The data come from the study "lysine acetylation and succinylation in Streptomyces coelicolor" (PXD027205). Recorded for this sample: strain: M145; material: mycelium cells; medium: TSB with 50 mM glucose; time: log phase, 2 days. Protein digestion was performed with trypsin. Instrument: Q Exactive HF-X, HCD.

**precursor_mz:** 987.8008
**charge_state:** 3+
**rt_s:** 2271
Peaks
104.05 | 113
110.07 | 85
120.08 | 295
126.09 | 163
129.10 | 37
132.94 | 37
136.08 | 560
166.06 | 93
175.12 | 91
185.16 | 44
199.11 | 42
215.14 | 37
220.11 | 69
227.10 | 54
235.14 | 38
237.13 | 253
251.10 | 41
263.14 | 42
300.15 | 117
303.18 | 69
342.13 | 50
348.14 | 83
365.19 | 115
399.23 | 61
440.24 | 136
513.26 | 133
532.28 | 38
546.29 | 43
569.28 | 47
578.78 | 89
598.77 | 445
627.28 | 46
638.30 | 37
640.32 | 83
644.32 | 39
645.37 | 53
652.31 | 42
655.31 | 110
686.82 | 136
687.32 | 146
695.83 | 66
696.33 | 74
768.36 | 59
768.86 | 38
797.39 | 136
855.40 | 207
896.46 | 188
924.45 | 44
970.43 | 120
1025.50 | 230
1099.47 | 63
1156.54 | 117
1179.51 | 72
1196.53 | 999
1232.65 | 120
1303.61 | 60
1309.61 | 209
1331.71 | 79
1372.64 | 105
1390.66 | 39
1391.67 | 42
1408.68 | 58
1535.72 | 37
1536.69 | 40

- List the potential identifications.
  VHQFDK[Acetyl]VEMFSYVLPEDSQAEHQR [0.99]

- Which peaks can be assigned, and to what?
  M immonium 104.05
H immonium 110.07
F immonium 120.08
K(ac)-NH3 immonium 126.09
Y immonium 136.08
y1+ 175.12
internal-PE-CO 199.11
internal-PE 227.10
internal-YV-CO 235.14
b2+ 237.13
internal-YV 263.14
y2+ 303.18
internal-PED 342.13
b3+ 365.19
internal-K[Acetyl]VE 399.23
y3+ 440.24
b8++ 513.26
internal-FDK[Acetyl]V 532.28
y4+ 569.28
b9++ 578.78
y10++ 598.77
y5+ 640.32
b10++ 652.31
y11++ 655.31
b11-H2O++ 686.82
b11-H2O++ iso1 687.32
b11++ 695.83
y12-NH3++ 696.33
b6+ 797.39
y7+ 855.40
b7+ 896.46
y8+ 970.43
b8+ 1025.50
y9+ 1099.47
b9+ 1156.54
y10-NH3+ 1179.51
y10+ 1196.53
b10+ 1303.61
y11+ 1309.61
b11-H2O+ 1372.64
y12+ 1408.68
b12-NH3+ 1536.69

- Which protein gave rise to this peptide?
  Serine--tRNA ligase (serS, Q9ZBX1), residues 277 to 300.

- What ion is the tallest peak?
  m/z 1196.53 = y10+; the last 10 residues (PEDSQAEHQR), charge 1+.

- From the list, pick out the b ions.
  b2, b3, b6, b7, b8, b9, b10 and b11.

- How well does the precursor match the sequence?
  A theoretical m/z of 987.7994 puts the error at +1.4 ppm.